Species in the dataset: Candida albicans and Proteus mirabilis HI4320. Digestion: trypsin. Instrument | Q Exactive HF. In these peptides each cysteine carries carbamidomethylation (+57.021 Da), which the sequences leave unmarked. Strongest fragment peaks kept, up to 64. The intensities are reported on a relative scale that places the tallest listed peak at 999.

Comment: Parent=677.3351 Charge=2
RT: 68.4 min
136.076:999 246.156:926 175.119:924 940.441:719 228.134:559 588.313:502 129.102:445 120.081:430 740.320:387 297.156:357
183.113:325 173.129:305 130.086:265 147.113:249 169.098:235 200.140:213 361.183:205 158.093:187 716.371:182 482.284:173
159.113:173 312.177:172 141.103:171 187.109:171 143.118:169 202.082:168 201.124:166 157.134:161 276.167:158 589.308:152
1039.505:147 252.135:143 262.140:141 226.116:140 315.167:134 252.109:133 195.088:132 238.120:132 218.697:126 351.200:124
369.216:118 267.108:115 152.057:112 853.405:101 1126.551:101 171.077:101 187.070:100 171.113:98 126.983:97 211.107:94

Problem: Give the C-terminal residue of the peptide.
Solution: Arginine, R.

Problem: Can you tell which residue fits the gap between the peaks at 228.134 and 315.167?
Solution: The gap is 87.033, which matches serine (S), residue mass 87.032.

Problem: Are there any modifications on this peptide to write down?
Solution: No modification to report.

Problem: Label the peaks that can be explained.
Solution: 175.119 y_1 +R; 246.156 y_2 +A; 361.183 y_3 +D; 740.320 y_6 +TYD; 853.405 y_7 +I; 940.441 y_8 +S; 1039.505 y_9 +V; 228.134 b_3 +GGL; 315.167 b_4 +S; 158.093 y_1-NH3; 297.156 b_4-H2O; 200.140 a_3; 143.118 int. GL-CO; 159.113 int. SV-CO; 169.098 int. SV-H2O; 171.113 int. GL; 173.129 int. LS-CO; 183.113 int. LS-H2O; 187.070 int. DA; 187.109 int. SV; 201.124 int. LS; 136.076 Y immonium

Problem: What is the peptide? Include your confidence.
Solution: GGLSVSITYDDAR
Estimated probability: 99%

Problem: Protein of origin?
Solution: Exported protein (PMI0810, B4ET79, Proteus mirabilis), residues 75 to 87.